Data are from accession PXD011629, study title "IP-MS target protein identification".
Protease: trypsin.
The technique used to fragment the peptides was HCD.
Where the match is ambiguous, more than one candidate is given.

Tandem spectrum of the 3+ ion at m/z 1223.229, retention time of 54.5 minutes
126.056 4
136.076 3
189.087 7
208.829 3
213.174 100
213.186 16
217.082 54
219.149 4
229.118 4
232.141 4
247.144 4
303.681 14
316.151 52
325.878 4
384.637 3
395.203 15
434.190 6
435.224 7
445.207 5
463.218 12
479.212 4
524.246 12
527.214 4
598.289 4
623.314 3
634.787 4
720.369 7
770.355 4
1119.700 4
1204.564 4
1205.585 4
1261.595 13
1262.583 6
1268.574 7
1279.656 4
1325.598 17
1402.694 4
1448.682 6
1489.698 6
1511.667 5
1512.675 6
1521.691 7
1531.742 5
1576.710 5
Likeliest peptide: SEVFYPGETVVHGPGEATAVEWGPNTWM(+15.99)VEYGR, probability 90%
PTMs: oxidation on M28
Chemical formula: C166H235N41O52S
Matched intensity: 56%
Backbone bonds with an ion: 12 of 32
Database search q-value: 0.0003
Protein match: Sigma non-opioid intracellular receptor 1 (SIGMAR1, Q99720)
Position in protein: 143-175
Species: Homo sapiens
What each peak is:
126.056 4 ?
136.076 3 Y immonium
189.087 7 a2+
208.829 3 ?
213.174 100 ?
213.186 16 ?
217.082 54 b2+
219.149 4 internal-VF-CO
229.118 4 internal-EV
232.141 4 y2+
247.144 4 internal-VF
303.681 14 ?
316.151 52 b3+
325.878 4 ?
384.637 3 ?
395.203 15 y3+
434.190 6 ?
435.224 7 a4+
445.207 5 b4-H2O+
463.218 12 b4+
479.212 4 ?
524.246 12 y4+
527.214 4 ?
598.289 4 ?
623.314 3 y5+
634.787 4 y10++
720.369 7 ?
770.355 4 y6+
1119.700 4 ?
1204.564 4 ?
1205.585 4 ?
1261.595 13 y11-CH4SO+
1262.583 6 ?
1268.574 7 y10+
1279.656 4 ?
1325.598 17 y11+
1402.694 4 ?
1448.682 6 ?
1489.698 6 y28-CH4SO++
1511.667 5 y12+
1512.675 6 y12+ iso1
1521.691 7 y28++
1531.742 5 ?
1576.710 5 y13-CH4SO+